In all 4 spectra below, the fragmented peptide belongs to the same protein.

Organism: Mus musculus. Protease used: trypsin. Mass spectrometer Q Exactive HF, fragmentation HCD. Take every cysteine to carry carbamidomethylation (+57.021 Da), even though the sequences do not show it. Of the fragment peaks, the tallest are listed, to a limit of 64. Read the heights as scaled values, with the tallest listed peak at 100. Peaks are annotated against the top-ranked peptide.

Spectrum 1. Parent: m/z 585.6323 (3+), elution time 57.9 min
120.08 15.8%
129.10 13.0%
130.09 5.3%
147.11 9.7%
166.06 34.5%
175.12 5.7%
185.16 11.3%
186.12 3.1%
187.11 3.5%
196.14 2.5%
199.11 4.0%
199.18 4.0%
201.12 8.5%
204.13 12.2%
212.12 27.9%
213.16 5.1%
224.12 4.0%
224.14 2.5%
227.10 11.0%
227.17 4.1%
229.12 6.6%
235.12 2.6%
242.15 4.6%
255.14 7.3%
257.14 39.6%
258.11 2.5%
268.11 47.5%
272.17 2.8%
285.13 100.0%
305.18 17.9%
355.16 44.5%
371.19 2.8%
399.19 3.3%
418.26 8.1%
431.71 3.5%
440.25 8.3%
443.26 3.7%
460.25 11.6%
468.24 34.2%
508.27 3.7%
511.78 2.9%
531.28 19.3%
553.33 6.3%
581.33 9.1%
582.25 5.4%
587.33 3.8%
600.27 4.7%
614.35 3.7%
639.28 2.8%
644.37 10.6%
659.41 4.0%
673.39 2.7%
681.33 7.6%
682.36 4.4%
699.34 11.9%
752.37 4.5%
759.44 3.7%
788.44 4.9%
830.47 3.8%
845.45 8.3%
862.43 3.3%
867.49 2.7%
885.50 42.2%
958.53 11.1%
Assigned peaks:
mz,ion
120.08,imm. F
175.12,y1
255.14,y2-NH3
257.14,y5-H2O^2
272.17,y2
460.25,y4
531.28,y5
600.27,b5
644.37,y6
681.33,b6-H2O
699.34,b6
862.43,y8
ID: ESFVHVPPSMLASTPR (very high, 99%)

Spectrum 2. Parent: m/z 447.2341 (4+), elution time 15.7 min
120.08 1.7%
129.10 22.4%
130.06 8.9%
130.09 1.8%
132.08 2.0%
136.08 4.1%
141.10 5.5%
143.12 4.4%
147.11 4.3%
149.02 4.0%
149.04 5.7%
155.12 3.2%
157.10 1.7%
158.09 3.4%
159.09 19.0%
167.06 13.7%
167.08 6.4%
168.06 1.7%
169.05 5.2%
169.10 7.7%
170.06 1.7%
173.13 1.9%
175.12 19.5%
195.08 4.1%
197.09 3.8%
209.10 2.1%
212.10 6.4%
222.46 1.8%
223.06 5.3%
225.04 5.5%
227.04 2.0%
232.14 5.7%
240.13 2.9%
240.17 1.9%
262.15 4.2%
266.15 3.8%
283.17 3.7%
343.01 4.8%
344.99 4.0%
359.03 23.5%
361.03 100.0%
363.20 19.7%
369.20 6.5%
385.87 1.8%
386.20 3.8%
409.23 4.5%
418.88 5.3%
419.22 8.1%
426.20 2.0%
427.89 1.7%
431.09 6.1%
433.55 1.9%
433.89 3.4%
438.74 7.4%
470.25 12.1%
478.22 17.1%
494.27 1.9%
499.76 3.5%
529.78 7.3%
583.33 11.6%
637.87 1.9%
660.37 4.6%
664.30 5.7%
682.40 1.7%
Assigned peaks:
mz,ion
129.10,b2^2
158.09,y1-NH3
159.09,imm. W
175.12,y1
240.17,b2-NH3
262.15,y2
363.20,y3
386.20,internal QEK
426.20,internal PAQE
478.22,y4
664.30,y5
ID: KKPAQEKPSQWDTSR (very high, 99%)

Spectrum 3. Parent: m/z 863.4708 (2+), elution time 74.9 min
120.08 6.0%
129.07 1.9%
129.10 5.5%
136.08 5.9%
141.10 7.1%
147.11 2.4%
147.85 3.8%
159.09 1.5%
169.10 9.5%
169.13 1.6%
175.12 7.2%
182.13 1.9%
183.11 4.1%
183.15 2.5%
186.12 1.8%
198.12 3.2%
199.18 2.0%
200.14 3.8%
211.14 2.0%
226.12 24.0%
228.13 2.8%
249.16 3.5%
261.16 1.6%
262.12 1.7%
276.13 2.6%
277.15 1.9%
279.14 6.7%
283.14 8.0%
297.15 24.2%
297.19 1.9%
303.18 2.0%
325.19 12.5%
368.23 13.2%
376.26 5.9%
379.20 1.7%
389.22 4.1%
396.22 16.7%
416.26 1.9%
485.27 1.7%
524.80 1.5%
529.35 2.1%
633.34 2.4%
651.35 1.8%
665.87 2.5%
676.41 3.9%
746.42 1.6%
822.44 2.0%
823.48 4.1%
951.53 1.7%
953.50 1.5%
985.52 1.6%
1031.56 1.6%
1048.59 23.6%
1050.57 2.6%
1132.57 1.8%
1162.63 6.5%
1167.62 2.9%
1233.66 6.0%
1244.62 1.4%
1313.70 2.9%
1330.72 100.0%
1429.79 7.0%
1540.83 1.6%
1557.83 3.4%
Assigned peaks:
mz,ion
120.08,imm. F
141.10,a2
169.10,b2
175.12,y1
198.12,internal PQ-CO
200.14,internal QV-CO
226.12,internal PQ
228.13,internal QV
261.16,internal FL
276.13,internal QF
279.14,b3-H2O
283.14,internal PAN
297.15,b3
303.18,y2
325.19,internal PQV
368.23,a4
379.20,b4-NH3
396.22,b4
416.26,y3
524.80,y8^2
529.35,y4
633.34,internal PQFFL
665.87,y11^2
676.41,y5
746.42,internal PQFFLI
823.48,y6
951.53,y7
1031.56,y8-NH3
1048.59,y8
1162.63,y9
1233.66,y10
1313.70,y11-NH3
1330.72,y11
1429.79,y12
1540.83,y13-NH3
ID: APQVPANPQFFLIQR (very high, 99%)

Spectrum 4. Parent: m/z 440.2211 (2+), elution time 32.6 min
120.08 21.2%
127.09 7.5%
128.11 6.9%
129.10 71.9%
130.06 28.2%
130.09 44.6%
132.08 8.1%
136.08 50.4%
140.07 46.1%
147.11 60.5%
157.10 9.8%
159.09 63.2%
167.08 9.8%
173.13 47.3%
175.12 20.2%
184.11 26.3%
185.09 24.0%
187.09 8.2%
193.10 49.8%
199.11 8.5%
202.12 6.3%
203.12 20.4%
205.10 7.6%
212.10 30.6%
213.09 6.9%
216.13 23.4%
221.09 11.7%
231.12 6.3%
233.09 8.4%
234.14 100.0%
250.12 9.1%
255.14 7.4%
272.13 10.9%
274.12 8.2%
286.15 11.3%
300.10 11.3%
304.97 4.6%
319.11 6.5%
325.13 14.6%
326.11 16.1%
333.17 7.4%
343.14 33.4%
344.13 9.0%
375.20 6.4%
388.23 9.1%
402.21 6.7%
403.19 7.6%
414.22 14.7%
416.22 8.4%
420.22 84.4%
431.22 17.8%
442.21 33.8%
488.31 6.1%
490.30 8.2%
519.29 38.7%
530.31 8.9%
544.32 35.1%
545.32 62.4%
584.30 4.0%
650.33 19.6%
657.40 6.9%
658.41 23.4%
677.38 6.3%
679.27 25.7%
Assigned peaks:
mz,ion
129.10,y1-H2O
130.09,y1-NH3
147.11,y1
159.09,imm. W
202.12,a2
203.12,internal MV-CO
205.10,internal TM-CO
212.10,b2-H2O
213.09,b2-NH3
216.13,y2-H2O
231.12,internal MV
233.09,internal TM
234.14,y2
274.12,internal WS
286.15,internal VW
343.14,b3-H2O
344.13,b3-NH3
402.21,y3-H2O
403.19,y3-NH3
420.22,y3
431.22,parent-H2O^2
442.21,b4-H2O
519.29,y4
650.33,y5
ID: QTMVWSK (very high, 99%)

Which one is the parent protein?
Predicted gene 4779 (Gm4779, A0A1B0GR91).

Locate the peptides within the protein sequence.
ESFVHVPPSMLASTPR (238-253), QTMVWSK (276-282), KKPAQEKPSQWDTSR (356-370), APQVPANPQFFLIQR (480-494).

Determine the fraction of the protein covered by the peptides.
Together they cover 53 out of 561 residues (9%).